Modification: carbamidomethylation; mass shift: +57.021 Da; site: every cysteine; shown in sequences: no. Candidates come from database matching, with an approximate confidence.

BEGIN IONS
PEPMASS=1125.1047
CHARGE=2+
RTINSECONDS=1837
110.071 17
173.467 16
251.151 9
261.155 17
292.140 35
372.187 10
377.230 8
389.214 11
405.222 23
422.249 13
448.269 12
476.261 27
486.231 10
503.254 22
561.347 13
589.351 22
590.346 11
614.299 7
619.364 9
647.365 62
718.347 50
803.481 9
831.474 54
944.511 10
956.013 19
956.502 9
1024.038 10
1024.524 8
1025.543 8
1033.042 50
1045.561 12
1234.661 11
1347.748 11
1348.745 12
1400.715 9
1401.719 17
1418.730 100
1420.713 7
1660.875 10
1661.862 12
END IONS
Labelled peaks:
y3+ 261.155
y4+ 389.214
y5+ 503.254
y7+ 718.347
y9+ 944.511
y10+ 1045.561
y13+ 1418.730
y14+ 1660.875
y16++ 956.013
y18++ 1033.042
b5+ 476.261
b6+ 589.351
b7+ 831.474
y4-NH3+ 372.187
y5-NH3+ 486.231
y6-NH3+ 614.299
y13-H2O+ 1400.715
y13-NH3+ 1401.719
y18-H2O++ 1024.038
y18-NH3++ 1024.524
a5+ 448.269
a6+ 561.347
internal-HL 251.151
internal-PGH 292.140
internal-LPGH 405.222
internal-PGHLK[GG] 647.365
imm. H 110.071
Top candidate: ALPGHLK[GG]PFETLLSQNQGGK (99%)
Modified residues: a diglycine remnant of ubiquitin on K7
Molecular formula: C100H161N29O30
Calculated mass: 2248.1964 Da
Mass error: -0.7 ppm
Share of listed intensity explained: 83%
Bonds covered: 11 of 19
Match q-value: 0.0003
Neutral mass: 2248.195 Da

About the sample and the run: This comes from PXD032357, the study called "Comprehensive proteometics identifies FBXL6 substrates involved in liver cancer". This one is from Mus musculus. Recorded for this sample: material: liver tissue; health: hepatocellular carcinoma. Protease for the digest: trypsin. The measurements used Orbitrap Fusion as the mass spectrometer and HCD for fragmentation.